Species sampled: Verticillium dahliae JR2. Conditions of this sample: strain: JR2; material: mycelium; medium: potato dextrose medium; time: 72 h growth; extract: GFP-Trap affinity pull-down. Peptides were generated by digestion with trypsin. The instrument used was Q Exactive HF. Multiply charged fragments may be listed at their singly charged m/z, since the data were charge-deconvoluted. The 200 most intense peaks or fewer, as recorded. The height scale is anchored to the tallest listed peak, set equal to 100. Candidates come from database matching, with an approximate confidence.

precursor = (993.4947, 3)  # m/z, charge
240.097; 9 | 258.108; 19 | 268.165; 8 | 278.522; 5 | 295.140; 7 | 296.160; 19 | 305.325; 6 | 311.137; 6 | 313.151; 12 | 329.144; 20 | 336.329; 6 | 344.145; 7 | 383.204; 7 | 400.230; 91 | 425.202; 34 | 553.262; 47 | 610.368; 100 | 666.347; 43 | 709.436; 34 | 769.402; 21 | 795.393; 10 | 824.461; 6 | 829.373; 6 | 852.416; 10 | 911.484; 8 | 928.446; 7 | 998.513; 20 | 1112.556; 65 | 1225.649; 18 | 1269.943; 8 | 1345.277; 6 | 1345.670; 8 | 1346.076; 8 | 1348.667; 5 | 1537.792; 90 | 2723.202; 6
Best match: (pyro)-QLAEQLEGFLDDVPSQINSSDVPIPGAR [very high]
PTMs: cyclisation to pyroglutamate on the N-terminus; Molecular formula: C130H204N34O46; Calculated mass: 2977.4669 Da; Cleavages seen: 15 of 27; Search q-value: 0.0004; Order not fixed by the main ion series: Q1-A3, F9-L10, D11-V13, P14-Q16, I17-N18, P23-I24, P25-R28
Fragment matches: 610.368 y(6), 400.230 y(4), 1537.792 y(15), 1112.556 b(10), 553.262 b(5), 666.347 b(6), 425.202 b(4), 709.436 y(7), 769.402 y(15) 2+, 329.144 int(AEQ), 998.513 y(10), 258.108 int(EQ), 296.160 b(3), 1225.649 y(12), 313.151 int(PSQ), 795.393 b(7), 852.416 b(8), 240.097 int(EQ-H2O), 268.165 a(3), 911.484 y(9), 383.204 y(4)-NH3, 295.140 int(PSQ-H2O), 344.145 int(LDD), 824.461 y(8), 311.137 int(AEQ-H2O)